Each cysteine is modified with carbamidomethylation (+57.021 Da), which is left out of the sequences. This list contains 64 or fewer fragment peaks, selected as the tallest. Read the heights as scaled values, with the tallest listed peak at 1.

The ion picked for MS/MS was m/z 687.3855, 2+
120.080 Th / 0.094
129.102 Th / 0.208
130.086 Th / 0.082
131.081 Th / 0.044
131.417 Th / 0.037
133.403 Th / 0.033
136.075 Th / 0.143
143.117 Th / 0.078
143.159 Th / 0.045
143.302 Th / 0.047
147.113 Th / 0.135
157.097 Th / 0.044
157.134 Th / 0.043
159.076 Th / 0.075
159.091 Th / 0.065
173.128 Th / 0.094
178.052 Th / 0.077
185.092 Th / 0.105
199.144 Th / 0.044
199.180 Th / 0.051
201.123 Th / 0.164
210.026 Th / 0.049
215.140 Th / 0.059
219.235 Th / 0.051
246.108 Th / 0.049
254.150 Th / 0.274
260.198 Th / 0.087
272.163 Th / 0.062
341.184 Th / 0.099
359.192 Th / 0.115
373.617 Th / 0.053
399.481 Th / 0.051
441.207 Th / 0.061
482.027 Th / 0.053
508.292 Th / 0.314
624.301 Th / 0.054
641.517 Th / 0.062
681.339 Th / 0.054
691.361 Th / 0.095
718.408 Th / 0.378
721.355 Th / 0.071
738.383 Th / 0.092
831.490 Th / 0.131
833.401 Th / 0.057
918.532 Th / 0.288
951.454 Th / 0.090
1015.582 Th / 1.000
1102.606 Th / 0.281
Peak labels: 147.113 y1 +K, 260.198 y2 +L, 718.408 y7, 831.490 y8 +L, 918.532 y9 +S, 1015.582 y10 +P, 508.292 y10^2, 1102.606 y11 +S, 159.076 b2 +GT, 272.163 b3 +L, 359.192 b4 +S, 129.102 y1-H2O, 130.086 y1-NH3, 254.150 b3-H2O, 341.184 b4-H2O, 131.081 a2, 157.097 int. SP-CO, 173.128 int. LS-CO, 185.092 int. SP, 201.123 int. LS, 215.140 int. TL
Putative peptide: GTLSPSLGNSSILK (firm)
Monoisotopic mass: 1372.7562 Da
Error: +0.2 ppm
Intensity explained: 70%
Cleavages seen: 8 of 13
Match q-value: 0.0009
Protein: Nuclear pore complex protein Nup153 (NUP153, P49790)
Location: 237-250
Species: Homo sapiens
Measured neutral mass: 1372.756 Da
Cleavage: one end was not made by the enzyme
Residues the ladder does not order: G1-T2, G8-I12

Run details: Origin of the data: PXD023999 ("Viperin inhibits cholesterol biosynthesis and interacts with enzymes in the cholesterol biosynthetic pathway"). The sample is from Homo sapiens. Sample details: strain: HEK293T; material: cells; genotype: 3x-FLAG empty vector; treatment: anti-FLAG pull-down; extract: anti-FLAG immunoprecipitation. Protein digestion was performed with trypsin. MS/MS on Orbitrap Fusion, fragmentation by HCD.